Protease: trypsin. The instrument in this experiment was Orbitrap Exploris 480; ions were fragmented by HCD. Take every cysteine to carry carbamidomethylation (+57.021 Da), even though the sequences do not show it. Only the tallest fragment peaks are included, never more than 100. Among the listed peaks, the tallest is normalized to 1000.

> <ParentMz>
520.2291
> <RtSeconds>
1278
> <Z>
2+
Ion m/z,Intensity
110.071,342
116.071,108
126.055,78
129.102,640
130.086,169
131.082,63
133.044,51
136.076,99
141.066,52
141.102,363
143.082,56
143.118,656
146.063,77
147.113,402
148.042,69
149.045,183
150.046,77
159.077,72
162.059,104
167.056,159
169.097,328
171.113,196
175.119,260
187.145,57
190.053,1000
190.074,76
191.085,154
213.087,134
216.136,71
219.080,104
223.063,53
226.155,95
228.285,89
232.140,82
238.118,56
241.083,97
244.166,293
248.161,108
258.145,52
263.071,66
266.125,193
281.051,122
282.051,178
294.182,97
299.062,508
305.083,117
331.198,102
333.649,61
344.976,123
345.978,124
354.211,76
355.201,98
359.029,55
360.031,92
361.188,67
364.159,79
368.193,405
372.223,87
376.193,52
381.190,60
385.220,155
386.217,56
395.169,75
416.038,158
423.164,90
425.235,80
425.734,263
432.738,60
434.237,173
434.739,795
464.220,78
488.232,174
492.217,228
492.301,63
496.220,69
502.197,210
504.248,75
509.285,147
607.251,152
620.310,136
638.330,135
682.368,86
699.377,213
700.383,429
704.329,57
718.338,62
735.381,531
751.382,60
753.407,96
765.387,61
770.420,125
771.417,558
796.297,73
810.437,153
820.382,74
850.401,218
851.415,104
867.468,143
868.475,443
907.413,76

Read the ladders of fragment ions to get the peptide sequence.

A precursor at m/z 520.2291 with charge 2+ means a neutral mass of 1038.444 Da.

y ions in order from the C-terminus, measured from water plus a proton (19.018):
y1 147.113: +128.095 = K
y2 244.166: +97.053 = P
y3 372.223: +128.057 = Q
y4 509.285: +137.062 = H
y5 638.330: +129.045 = E
y6 735.381: +97.051 = P
y7 850.401: +115.020 = D
Taking the last y ion from MH+ leaves 189.05 = M(+15.99) with the terminal +42.01

The b ladder begins at 1.007 (a proton) and is read from the N-terminus:
b1 190.053: +189.046 = M(+15.99) with the terminal +42.01
b2 305.083: +115.030 = D
b ion 796.297: +491.214 = a stretch of undetermined residues
Going from the last b ion to the whole peptide (MH+ minus water): 225.14 = a gap that may be K + P (this step gives no order)

Peptide: [Acetyl]-M[Oxidation]DPEHQPK | calculated mass: 1038.444 Da.

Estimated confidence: near certain, 99%
Explained peaks: 190.05 is b1, 129.10 is y1-H2O, 735.38 is y6, 368.19 is y6^2, 147.11 is y1, 110.07 is imm. H, 244.17 is y2, 492.22 is internal PEHQ, 850.40 is y7, 488.23 is parent-CH4SO^2, 130.09 is y1-NH3, 509.29 is y4, 620.31 is y5-H2O, 638.33 is y5, 305.08 is b2, 162.06 is a1, 355.20 is y3-NH3, 241.08 is b2-CH4SO, 226.16 is y2-H2O, 372.22 is y3, 364.16 is internal PEH, 354.21 is y3-H2O, 395.17 is internal EHQ, 796.30 is b6, 718.34 is y6-NH3